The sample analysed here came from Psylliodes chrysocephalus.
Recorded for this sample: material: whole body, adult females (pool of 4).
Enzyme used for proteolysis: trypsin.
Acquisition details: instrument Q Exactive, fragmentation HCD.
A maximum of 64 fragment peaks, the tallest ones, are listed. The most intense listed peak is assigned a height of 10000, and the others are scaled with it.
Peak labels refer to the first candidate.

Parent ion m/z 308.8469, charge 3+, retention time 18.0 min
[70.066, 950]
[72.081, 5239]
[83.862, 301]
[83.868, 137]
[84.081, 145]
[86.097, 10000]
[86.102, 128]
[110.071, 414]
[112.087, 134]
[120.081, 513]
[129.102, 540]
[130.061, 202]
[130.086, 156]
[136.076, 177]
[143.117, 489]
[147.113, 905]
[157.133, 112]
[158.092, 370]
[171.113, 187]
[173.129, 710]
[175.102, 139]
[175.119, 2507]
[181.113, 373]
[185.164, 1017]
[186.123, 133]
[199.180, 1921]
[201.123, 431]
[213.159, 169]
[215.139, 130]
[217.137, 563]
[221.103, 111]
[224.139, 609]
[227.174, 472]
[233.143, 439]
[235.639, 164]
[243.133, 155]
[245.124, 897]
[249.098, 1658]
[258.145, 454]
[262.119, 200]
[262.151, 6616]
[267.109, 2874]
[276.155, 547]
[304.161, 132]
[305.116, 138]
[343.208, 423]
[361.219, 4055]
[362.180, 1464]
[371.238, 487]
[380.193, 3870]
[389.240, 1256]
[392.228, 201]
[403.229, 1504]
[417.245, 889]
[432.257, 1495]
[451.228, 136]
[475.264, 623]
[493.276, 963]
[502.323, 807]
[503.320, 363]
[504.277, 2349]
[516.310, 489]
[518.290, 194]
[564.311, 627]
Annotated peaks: 86.097 = imm. L/I, 262.151 = y2, 72.081 = imm. V, 361.219 = y3, 380.193 = b3, 267.109 = b2, 175.119 = y1, 199.180 = int(IL-CO), 249.098 = b2-H2O, 432.257 = y4, 362.180 = b3-H2O, 389.240 = y7-H2O++, 493.276 = b4, 245.124 = y2-NH3, 564.311 = b5, 475.264 = b4-H2O, 143.117 = int(AV-CO), 227.174 = int(IL), 258.145 = int(AVS), 343.208 = y3-H2O, 110.071 = imm. H, 181.113 = y3++, 158.092 = y1-NH3, 171.113 = int(AV), 112.087 = imm. R-NH3
ID: EHILAVSR
Match confidence: 0.99
Modified residues: none | Formula: C40H69N13O12 | Theoretical neutral mass: 923.5189 Da | Precursor error: +0.0 ppm | Protein: Vacuolar proton pump subunit B (PSYICH_LOCUS592, A0A9P0CH32) | Species: Psylliodes chrysocephalus | Residues whose order the peaks leave open: E1-H2